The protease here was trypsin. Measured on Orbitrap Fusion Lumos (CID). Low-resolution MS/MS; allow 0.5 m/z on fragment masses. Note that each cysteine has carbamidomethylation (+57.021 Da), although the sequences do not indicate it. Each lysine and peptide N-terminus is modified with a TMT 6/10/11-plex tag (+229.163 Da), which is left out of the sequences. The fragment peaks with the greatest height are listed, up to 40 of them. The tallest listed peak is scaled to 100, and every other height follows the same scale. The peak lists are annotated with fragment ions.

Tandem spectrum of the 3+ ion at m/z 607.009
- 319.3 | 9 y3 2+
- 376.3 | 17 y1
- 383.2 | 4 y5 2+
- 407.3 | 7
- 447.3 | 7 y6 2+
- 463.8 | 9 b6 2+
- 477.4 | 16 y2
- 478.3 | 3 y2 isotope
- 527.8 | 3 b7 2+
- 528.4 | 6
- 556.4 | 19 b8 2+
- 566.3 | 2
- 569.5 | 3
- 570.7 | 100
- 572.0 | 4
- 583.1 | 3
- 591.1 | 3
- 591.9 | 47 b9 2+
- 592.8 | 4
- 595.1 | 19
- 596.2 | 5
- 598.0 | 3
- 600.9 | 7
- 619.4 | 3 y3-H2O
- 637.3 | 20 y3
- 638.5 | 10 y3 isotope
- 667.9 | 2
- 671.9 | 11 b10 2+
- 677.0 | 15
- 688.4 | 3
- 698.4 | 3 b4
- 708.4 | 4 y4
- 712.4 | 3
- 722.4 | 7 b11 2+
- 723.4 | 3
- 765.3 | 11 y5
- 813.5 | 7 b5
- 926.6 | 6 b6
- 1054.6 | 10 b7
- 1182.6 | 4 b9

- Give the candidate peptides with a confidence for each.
  INLQDLQGACTK
Chance of being right: 99%

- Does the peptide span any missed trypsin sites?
  No missed cleavages.

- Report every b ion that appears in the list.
  b4, b5, b6, b7, b8, b9, b10 and b11.

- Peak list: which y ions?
  y1, y2, y3, y4, y5 and y6.